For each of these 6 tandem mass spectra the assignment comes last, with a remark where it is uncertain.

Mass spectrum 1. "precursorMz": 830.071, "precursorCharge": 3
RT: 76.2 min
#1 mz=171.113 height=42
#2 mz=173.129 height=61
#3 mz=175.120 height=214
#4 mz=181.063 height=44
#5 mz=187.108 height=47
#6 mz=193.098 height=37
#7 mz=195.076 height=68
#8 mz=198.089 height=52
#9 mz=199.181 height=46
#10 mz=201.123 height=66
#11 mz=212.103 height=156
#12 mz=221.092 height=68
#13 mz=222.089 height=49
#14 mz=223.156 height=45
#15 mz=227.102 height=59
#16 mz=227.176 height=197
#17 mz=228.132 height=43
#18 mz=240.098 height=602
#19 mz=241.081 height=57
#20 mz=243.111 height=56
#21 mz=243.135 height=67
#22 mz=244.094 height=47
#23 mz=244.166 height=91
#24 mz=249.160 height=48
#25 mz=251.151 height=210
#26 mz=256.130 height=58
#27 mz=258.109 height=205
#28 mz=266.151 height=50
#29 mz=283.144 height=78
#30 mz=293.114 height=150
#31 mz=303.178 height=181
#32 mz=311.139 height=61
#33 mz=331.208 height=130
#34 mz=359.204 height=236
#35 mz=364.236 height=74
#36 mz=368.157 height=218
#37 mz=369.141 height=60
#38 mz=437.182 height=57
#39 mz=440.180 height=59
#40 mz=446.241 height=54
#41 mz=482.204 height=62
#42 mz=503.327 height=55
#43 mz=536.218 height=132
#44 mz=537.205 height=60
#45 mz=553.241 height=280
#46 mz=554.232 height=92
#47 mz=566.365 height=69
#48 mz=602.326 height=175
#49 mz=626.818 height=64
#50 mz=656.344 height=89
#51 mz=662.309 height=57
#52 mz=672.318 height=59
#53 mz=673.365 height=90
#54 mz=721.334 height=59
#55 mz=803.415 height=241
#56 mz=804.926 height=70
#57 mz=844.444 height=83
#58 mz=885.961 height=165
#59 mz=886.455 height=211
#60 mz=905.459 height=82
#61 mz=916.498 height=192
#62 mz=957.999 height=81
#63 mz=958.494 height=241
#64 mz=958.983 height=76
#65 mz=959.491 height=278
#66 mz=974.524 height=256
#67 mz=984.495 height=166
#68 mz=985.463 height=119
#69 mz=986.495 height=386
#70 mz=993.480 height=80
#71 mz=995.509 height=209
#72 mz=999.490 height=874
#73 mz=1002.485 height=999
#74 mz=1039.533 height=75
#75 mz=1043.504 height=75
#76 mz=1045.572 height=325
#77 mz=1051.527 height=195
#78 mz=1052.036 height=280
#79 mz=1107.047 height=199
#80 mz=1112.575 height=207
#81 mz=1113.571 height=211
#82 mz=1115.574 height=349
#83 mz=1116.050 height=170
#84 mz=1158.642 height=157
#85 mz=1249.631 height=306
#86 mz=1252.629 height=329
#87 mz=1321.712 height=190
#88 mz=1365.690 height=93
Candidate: EQQNAFYEILHLP(+15.99)NLTEEQR
Posterior probability: 0.70
Alternatives: something unlisted [0.30]
Assigned peaks:
y1 175.120
y2 303.178
y5 662.309
y8 1002.485
y9 1115.574
y10 1252.629
y10 2+ 626.818
y14 2+ 885.961
y15 2+ 959.491
y17 2+ 1052.036
y18 2+ 1116.050
b2 258.109
y8-NH3 985.463
y16-NH3 2+ 986.495
y17-NH3 2+ 1043.504
y18-H2O 2+ 1107.047
b2-H2O 240.098
b2-NH3 241.081
b3-H2O 368.157
b3-NH3 369.141
b4-H2O 482.204
b5-H2O 553.241
internal IL-CO 199.181
internal LH-CO 223.156
internal IL 227.176
internal QN 243.111
internal EI 243.135
internal LH 251.151
internal FY-CO 283.144
internal YE 293.114
internal FY 311.139
internal ILH 364.236
internal FYE 440.180
y14 2+ isotope 886.455

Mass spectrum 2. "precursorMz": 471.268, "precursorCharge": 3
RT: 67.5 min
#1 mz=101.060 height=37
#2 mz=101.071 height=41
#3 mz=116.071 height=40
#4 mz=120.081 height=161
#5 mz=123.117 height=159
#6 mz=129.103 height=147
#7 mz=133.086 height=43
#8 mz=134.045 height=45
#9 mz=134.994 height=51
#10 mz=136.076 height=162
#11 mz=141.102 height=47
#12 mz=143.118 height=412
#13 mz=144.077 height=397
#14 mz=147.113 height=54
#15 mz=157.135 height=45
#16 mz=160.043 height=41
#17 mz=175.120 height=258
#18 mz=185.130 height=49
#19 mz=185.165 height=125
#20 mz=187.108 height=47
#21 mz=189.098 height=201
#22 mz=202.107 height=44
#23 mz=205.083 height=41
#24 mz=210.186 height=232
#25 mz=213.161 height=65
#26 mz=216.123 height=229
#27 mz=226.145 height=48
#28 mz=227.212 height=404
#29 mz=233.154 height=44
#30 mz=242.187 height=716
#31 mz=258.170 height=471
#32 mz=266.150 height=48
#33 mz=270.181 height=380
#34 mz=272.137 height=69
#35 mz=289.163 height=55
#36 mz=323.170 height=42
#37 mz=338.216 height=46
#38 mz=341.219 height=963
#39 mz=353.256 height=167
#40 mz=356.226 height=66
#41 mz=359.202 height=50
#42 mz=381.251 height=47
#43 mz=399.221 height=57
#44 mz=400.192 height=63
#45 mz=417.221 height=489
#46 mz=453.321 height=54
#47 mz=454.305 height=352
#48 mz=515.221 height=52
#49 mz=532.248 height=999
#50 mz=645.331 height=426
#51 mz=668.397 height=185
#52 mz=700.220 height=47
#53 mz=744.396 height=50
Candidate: (+57.02)-LVAIVDVIDQNR
Posterior probability: 0.70
Alternatives: something unlisted [0.30]
Assigned peaks:
y1 175.120
y2 289.163
y3 417.221
y4 532.248
y5 645.331
y5 2+ 323.170
y6 744.396
b2 270.181
b3 341.219
b4 454.305
b6 668.397
y2-NH3 272.137
y3-NH3 400.192
y4-NH3 515.221
a1 143.118
a2 242.187
internal AI-CO 157.135
internal AI 185.130
internal IV-CO 185.165
internal IV 213.161
imm(Q) 101.071

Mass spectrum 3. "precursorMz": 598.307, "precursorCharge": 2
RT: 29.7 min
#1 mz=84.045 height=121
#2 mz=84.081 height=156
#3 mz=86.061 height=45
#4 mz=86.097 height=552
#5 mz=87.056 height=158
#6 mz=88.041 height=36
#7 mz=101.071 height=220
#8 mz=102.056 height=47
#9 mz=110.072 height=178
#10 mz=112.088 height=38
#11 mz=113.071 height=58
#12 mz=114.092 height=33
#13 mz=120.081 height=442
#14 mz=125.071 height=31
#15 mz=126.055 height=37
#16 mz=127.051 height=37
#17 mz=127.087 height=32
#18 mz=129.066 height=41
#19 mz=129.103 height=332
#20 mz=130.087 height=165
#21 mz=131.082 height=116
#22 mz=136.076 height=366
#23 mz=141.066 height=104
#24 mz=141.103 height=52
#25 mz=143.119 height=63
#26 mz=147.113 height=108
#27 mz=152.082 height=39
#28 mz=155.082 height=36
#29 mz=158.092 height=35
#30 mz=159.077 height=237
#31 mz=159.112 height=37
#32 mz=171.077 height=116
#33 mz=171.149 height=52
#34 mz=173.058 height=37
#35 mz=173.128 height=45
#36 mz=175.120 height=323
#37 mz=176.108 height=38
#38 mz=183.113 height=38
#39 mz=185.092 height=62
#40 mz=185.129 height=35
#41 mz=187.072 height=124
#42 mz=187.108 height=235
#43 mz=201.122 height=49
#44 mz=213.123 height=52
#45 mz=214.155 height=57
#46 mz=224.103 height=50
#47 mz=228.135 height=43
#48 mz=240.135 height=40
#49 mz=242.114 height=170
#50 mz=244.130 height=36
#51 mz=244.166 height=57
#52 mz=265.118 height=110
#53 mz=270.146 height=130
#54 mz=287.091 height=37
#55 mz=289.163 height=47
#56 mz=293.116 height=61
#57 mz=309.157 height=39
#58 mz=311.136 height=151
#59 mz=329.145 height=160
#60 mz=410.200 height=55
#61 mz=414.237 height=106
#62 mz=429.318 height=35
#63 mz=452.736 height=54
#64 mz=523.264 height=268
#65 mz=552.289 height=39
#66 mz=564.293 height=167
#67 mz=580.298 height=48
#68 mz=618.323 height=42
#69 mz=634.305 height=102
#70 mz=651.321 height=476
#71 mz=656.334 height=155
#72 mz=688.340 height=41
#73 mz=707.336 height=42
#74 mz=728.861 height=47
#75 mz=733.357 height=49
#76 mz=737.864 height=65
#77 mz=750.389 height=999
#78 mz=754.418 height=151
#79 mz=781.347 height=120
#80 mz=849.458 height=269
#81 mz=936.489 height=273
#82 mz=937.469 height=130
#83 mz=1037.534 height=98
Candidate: GTTSVVQSFNR
Posterior probability: 0.99
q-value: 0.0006
Assigned peaks:
y1 175.120
y2 289.163
y4 523.264
y5 651.321
y6 750.389
y7 849.458
y8 936.489
y9 1037.534
b2 159.077
y1-NH3 158.092
y6-NH3 733.357
b2-H2O 141.066
b3-H2O 242.114
b4-H2O 329.145
a2 131.082
internal SV-CO 159.112
internal SV 187.108
internal VQ 228.135
internal SVVQ 414.237
imm(Q-NH3) 84.045
imm(N) 87.056
imm(Q) 101.071
imm(R-NH3) 112.088
imm(F) 120.081

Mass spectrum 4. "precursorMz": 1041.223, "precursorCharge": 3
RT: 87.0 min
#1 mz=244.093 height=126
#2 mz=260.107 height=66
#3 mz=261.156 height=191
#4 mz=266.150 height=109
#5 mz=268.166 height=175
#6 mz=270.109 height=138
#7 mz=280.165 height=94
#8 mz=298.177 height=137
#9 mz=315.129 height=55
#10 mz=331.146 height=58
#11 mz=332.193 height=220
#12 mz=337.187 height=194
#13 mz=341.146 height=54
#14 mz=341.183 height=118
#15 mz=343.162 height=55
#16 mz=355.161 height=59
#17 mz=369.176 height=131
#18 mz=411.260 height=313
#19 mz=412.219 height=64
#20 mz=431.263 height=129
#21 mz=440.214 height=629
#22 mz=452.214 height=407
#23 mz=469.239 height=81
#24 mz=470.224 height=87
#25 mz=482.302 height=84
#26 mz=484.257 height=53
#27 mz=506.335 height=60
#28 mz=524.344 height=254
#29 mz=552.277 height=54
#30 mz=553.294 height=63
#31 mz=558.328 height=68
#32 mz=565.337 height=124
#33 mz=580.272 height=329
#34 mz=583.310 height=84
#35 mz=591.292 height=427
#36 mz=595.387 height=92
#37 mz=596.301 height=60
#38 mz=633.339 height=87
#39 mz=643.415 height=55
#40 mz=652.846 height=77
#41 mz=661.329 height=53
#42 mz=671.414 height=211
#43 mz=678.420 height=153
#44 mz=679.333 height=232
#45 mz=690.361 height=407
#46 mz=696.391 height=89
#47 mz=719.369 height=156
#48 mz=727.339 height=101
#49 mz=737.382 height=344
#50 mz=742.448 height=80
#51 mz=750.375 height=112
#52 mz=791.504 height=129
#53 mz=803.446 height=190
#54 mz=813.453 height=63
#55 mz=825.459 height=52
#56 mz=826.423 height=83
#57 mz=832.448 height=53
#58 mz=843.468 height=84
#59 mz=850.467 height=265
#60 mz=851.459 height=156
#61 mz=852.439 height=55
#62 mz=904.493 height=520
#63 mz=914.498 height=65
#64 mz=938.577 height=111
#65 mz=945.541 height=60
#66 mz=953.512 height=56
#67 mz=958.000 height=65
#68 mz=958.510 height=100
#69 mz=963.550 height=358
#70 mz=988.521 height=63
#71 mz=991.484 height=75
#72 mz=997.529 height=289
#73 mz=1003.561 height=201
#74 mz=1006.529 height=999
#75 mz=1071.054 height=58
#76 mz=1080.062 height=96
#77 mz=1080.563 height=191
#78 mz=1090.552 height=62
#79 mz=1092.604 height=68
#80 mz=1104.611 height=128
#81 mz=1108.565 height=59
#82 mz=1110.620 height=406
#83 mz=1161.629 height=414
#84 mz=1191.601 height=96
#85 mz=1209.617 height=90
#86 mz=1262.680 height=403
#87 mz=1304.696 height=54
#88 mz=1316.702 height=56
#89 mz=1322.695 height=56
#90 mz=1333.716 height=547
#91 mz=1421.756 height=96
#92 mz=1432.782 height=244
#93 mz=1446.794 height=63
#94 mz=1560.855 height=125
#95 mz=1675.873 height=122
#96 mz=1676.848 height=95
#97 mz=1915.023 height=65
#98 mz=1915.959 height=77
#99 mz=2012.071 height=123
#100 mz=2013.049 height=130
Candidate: D(+57.02)PVAPTVLIFPPAADQVATGTVTIVC(+57.02)VANK
Posterior probability: 0.50
Alternatives: (+57.02)-DPVAPTVLIFPPAADQVATGTVTIVC(+57.02)VANK [0.10]; something unlisted [0.40]
Assigned peaks for the first candidate:
y2 261.156
y3 332.193
y4 431.263
y5 591.292
y6 690.361
y7 803.446
y8 904.493
y9 1003.561
y10 1104.611
y11 1161.629
y12 1262.680
y13 1333.716
y14 1432.782
y15 1560.855
y16 1675.873
y19 2+ 958.000
y20 2+ 1006.529
y21 2+ 1080.062
b2 270.109
b3 369.176
b4 440.214
b7 737.382
b8 850.467
b9 963.550
b10 1110.620
b14 1446.794
y20-H2O 2+ 997.529
y21-H2O 2+ 1071.054
b7-H2O 719.369
b9-H2O 945.541
b10-H2O 1092.604
a3 341.183
a4 412.219
internal DQ 244.093
internal VC(+57.02) 260.107
internal PPA 266.150
internal PVA 268.166
internal PTV-H2O 280.165
internal PTV 298.177
internal ADQ 315.129
internal C(+57.02)VA 331.146
internal PPAA 337.187
internal DQV 343.162
internal PAAD 355.161
internal PTVL 411.260
internal PPAAD 452.214
internal PTVLI 524.344
internal PVAPTV 565.337
internal PPAADQ 580.272
internal PTVLIF 671.414
y19 2+ isotope 958.510
y21 2+ isotope 1080.563

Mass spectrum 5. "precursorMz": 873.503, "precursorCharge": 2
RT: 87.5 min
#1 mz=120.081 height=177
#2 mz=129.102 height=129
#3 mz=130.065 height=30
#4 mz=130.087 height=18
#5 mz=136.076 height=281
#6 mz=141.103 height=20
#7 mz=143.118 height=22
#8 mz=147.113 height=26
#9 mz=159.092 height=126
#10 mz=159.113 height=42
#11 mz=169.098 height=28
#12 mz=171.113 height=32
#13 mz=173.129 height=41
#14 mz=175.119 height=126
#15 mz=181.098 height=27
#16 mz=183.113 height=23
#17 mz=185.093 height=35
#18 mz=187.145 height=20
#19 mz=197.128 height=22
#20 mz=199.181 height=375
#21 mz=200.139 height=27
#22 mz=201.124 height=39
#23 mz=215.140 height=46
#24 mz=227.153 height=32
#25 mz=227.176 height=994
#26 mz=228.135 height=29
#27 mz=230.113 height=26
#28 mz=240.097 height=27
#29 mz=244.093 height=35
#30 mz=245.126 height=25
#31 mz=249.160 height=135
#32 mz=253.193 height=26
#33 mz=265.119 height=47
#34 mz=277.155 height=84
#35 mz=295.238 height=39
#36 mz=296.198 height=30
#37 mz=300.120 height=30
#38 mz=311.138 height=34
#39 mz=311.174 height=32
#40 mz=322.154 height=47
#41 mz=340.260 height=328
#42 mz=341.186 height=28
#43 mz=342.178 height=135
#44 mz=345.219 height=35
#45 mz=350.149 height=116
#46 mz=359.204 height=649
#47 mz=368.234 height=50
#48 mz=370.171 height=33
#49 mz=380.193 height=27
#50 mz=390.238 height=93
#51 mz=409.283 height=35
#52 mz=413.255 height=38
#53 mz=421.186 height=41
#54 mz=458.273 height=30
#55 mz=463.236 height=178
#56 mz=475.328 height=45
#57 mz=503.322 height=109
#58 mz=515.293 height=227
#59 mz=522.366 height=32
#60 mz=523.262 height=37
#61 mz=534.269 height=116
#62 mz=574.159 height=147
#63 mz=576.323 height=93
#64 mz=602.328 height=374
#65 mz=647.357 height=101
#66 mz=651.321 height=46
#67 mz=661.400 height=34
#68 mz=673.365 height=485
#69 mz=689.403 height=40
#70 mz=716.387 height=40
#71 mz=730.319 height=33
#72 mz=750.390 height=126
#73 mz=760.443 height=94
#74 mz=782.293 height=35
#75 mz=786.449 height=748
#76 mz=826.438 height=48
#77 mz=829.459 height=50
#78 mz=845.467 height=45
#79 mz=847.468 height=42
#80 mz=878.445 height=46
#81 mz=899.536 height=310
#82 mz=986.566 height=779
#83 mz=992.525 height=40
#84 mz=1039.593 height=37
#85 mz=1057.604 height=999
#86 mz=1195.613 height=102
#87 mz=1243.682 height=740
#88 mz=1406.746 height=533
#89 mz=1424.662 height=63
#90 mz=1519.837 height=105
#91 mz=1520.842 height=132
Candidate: LLIYK(+70.04)ASTLASGVPSR
Posterior probability: 0.90
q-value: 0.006
Assigned peaks:
y1 175.119
y3 359.204
y4 458.273
y5 515.293
y6 602.328
y7 673.365
y8 786.449
y14 1519.837
b2 227.176
b3 340.260
b4 503.322
y2-NH3 245.126
y3-NH3 342.178
a2 199.181
a4 475.328
internal PS 185.093
internal TL-CO 187.145
internal VP 197.128
internal TL 215.140
internal IY-CO 249.160
internal IY 277.155
internal LIY 390.238
imm(Y) 136.076
y14 isotope 1520.842

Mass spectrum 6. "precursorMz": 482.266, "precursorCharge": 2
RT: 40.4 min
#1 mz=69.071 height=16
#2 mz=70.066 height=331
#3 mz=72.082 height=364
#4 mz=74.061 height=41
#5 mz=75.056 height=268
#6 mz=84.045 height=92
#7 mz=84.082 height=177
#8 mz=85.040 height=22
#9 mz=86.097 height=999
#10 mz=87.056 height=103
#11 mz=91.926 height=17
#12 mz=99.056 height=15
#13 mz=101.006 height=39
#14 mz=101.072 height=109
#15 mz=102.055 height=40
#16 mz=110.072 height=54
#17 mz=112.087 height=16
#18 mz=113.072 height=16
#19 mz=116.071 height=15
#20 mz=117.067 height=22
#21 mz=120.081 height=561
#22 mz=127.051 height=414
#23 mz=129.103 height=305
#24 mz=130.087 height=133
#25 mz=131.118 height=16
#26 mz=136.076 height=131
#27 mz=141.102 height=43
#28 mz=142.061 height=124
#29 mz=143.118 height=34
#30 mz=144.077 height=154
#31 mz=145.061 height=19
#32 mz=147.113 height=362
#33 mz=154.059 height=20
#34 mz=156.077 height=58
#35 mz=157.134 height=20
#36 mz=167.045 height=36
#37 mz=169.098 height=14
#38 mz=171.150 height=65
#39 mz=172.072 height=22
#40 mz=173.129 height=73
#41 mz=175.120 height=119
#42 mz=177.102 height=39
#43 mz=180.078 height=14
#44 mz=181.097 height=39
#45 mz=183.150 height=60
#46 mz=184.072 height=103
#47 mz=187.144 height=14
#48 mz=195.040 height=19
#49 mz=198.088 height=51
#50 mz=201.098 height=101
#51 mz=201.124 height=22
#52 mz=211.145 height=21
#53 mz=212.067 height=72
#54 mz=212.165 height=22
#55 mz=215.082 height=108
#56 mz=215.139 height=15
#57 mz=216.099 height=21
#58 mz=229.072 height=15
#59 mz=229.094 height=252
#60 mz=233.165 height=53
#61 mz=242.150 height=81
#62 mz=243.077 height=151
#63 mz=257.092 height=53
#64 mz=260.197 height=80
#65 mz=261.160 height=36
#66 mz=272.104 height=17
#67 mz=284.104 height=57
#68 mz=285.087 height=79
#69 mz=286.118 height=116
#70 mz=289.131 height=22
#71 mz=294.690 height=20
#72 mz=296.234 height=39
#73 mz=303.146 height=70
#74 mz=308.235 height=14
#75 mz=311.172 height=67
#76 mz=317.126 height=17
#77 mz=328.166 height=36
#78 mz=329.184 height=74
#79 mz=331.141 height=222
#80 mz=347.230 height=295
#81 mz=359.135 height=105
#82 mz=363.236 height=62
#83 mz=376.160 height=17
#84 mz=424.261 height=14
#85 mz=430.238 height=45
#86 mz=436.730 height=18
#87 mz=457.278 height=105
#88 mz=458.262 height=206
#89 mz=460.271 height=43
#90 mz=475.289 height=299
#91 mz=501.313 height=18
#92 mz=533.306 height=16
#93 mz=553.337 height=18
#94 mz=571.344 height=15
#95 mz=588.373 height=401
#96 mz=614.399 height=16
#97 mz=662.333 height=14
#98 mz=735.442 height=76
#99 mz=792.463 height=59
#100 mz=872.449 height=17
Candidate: (+57.02)-NGFIQSLK
Posterior probability: 0.80
Alternatives: something unlisted [0.20]
Assigned peaks:
y1 147.113
y2 260.197
y3 347.230
y4 475.289
y5 588.373
y5 2+ 294.690
y6 735.442
y7 792.463
b1 172.072
b2 229.094
b3 376.160
y1-H2O 129.103
y1-NH3 130.087
y4-H2O 457.278
y4-NH3 458.262
y5-NH3 571.344
b2-NH3 212.067
b3-NH3 359.135
a1 144.077
a2 201.098
internal SL-CO 173.129
internal QS-H2O 198.088
internal SL 201.124
internal QS 216.099
internal FI-CO 233.165
internal IQ 242.150
internal FI 261.160
internal IQS-H2O 311.172
internal IQS 329.184
imm(Q-NH3) 84.045
imm(K-NH3) 84.082
imm(L/I) 86.097
imm(N) 87.056
imm(Q) 101.072
imm(F) 120.081

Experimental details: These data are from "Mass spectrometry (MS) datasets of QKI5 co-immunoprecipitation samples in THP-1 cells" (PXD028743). The sample comes from Homo sapiens. Experimental condition: strain: THP-1; material: nuclear lysate; treatment: anti-QKI5 immunoprecipitation. Enzyme used for proteolysis: trypsin. The instrument in this experiment was Q Exactive; ions were fragmented by HCD.